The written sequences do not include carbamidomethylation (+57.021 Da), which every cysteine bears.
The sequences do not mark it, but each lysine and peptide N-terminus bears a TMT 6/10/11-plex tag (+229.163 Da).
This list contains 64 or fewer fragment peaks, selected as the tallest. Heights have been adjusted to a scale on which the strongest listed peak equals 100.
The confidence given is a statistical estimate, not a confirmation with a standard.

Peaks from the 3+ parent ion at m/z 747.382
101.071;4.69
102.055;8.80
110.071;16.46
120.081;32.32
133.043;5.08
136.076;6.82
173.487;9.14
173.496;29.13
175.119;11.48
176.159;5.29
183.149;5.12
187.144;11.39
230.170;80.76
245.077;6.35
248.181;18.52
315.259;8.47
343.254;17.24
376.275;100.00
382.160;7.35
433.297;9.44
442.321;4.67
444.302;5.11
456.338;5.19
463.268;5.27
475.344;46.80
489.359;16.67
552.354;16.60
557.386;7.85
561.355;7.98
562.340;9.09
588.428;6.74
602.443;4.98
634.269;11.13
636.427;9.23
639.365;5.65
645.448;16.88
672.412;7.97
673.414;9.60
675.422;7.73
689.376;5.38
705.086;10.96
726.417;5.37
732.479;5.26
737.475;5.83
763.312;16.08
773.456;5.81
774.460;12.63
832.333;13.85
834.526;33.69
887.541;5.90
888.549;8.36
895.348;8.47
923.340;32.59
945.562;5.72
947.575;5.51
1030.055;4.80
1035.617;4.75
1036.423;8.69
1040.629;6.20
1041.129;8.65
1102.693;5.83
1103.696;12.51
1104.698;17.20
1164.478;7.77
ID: DCEECIQLEPTFIK (99%)
Share of listed intensity explained: 45% | Cleavages seen: 10 of 13 | Protein: Stress-induced-phosphoprotein 1 (STIP1, A0A0B8RZ32) | Organism: Sus scrofa | Order taken from the database: D1-E3, L8-E9
Fragment ions:
101.071;4.69 [immonium Q]
102.055;8.80 [immonium E]
110.071;16.46 [unknown]
120.081;32.32 [immonium F]
133.043;5.08 [immonium C(cam)]
136.076;6.82 [unknown]
173.487;9.14 [unknown]
173.496;29.13 [unknown]
175.119;11.48 [unknown]
176.159;5.29 [unknown]
183.149;5.12 [unknown]
187.144;11.39 [unknown]
230.170;80.76 [cleaved tag]
245.077;6.35 [unknown]
248.181;18.52 [unknown]
315.259;8.47 [unknown]
343.254;17.24 [unknown]
376.275;100.00 [y1]
382.160;7.35 [unknown]
433.297;9.44 [unknown]
442.321;4.67 [unknown]
444.302;5.11 [unknown]
456.338;5.19 [unknown]
463.268;5.27 [unknown]
475.344;46.80 [unknown]
489.359;16.67 [y2]
552.354;16.60 [unknown]
557.386;7.85 [unknown]
561.355;7.98 [unknown]
562.340;9.09 [unknown]
588.428;6.74 [unknown]
602.443;4.98 [unknown]
634.269;11.13 [b3]
636.427;9.23 [y3]
639.365;5.65 [unknown]
645.448;16.88 [unknown]
672.412;7.97 [unknown]
673.414;9.60 [unknown]
675.422;7.73 [unknown]
689.376;5.38 [unknown]
705.086;10.96 [unknown]
726.417;5.37 [unknown]
732.479;5.26 [unknown]
737.475;5.83 [y4]
763.312;16.08 [b4]
773.456;5.81 [unknown]
774.460;12.63 [unknown]
832.333;13.85 [unknown]
834.526;33.69 [y5]
887.541;5.90 [unknown]
888.549;8.36 [unknown]
895.348;8.47 [a5]
923.340;32.59 [b5]
945.562;5.72 [y6-18]
947.575;5.51 [unknown]
1030.055;4.80 [unknown]
1035.617;4.75 [unknown]
1036.423;8.69 [b6]
1040.629;6.20 [unknown]
1041.129;8.65 [unknown]
1102.693;5.83 [unknown]
1103.696;12.51 [unknown]
1104.698;17.20 [unknown]
1164.478;7.77 [b7]

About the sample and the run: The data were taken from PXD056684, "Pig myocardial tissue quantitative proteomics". The biological material was derived from Sus scrofa domesticus. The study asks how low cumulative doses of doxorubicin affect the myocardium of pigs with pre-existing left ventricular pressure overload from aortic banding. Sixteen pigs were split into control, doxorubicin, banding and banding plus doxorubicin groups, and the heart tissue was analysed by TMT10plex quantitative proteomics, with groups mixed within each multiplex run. The protein sample was treated with trypsin for digestion. Run on Orbitrap Fusion, fragmented with HCD.